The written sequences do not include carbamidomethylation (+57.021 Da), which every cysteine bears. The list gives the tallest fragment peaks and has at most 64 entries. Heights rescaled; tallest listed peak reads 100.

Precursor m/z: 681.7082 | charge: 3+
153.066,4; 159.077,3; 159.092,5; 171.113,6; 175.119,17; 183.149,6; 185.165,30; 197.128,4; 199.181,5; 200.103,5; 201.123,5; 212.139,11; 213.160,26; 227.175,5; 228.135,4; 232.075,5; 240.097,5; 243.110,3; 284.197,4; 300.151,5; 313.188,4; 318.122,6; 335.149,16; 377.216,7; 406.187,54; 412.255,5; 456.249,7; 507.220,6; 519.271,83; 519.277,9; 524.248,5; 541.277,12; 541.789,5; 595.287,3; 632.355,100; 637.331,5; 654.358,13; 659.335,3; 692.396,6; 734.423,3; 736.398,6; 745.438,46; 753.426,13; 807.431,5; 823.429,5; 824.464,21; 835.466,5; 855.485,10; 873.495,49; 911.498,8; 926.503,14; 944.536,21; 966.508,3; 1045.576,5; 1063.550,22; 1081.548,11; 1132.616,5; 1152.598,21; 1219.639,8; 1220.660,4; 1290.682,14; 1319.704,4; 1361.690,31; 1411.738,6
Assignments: y1 at 175.12, y2 at 335.15, y3 at 406.19, y4 at 519.27, y5 at 632.36, y6 at 745.44, y7 at 873.50, y8 at 944.54, y9 at 1045.58, y10 at 1132.62, y11 at 1219.64, y12 at 1290.68, b2 at 213.16, b3 at 284.20, b5 at 412.26, b7 at 654.36, b8 at 753.43, b9 at 824.46, b10 at 911.50, y2-NH3 at 318.12, b7-NH3 at 637.33, b8-NH3 at 736.40, b9-NH3 at 807.43, b13-H2O at 1152.60, a2 at 185.17, AS internal at 159.08, VA internal at 171.11, LL-CO internal at 199.18, AQ internal at 200.10, LL internal at 227.18, QV internal at 228.14, AC internal at 232.08, NQ internal at 243.11, AQL internal at 313.19
ID: LVAGANQVASSTAQLLLACR, 99%
Chemical formula: C86H151N27O28S; Mass error: +4.2 ppm; Explained intensity: 73%; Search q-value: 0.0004; Protein match: Talin (NEMVEDRAFT_v1g159935, A7RL15); Position in protein: 2443-2462; Organism: Nematostella vectensis; Measured neutral mass: 2042.103 Da

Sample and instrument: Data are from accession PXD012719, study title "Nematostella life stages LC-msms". Taxon: Nematostella vectensis. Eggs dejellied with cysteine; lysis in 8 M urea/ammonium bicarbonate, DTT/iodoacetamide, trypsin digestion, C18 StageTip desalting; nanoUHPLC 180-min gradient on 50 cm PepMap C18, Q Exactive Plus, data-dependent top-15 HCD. The sample was digested using trypsin. Peaks come from MaxQuant's processed lists, in which most multiply charged fragments are given as 1+.